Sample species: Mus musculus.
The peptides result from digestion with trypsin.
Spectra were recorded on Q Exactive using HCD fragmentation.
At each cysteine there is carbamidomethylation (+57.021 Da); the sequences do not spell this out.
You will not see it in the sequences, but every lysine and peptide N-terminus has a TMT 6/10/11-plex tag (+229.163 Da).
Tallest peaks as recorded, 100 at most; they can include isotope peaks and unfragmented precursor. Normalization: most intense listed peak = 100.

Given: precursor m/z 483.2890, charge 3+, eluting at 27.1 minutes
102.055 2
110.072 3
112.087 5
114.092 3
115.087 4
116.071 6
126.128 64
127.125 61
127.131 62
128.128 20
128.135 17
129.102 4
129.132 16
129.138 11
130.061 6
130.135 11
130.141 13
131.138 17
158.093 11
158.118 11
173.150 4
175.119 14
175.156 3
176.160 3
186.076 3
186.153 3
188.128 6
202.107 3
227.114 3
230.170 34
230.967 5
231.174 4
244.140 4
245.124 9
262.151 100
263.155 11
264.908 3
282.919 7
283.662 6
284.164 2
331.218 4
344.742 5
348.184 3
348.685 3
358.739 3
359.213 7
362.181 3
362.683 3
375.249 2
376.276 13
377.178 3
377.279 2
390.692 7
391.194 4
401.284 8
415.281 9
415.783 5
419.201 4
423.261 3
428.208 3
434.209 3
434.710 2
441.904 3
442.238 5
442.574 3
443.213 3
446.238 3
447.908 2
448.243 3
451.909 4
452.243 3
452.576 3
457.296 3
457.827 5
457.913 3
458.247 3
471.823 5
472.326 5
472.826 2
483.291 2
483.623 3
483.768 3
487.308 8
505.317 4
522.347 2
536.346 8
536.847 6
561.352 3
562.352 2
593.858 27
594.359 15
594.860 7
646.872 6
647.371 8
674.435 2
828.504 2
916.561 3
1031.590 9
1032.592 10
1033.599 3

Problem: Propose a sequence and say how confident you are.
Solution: {"EKLLEDSR": "confident, 99%"}

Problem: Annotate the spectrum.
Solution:
262.151: y2
126.128: reporter ion
127.131: reporter ion
127.125: reporter ion
230.170: cleaved tag
593.858: b6²⁺
128.128: reporter ion
128.135: reporter ion
131.138: reporter ion
129.132: reporter ion
594.359: b6²⁺+i
175.119: y1
130.141: reporter ion
130.135: reporter ion
158.093: y1-NH3
129.138: reporter ion
263.155: y2+i
245.124: y2-NH3
415.281: b3²⁺
536.346: b5²⁺
594.860: b6²⁺+2i
359.213: b1
536.847: b5²⁺+i
471.823: b4²⁺
112.087: immonium R-NH3
472.326: b4²⁺+i
415.783: b3²⁺+i
331.218: a1
244.140: y2-H2O
231.174: cleaved tag+i
358.739: b2²⁺
483.623: prec³⁺+i
377.178: y3
102.055: immonium E
483.291: prec³⁺
472.826: b4²⁺+2i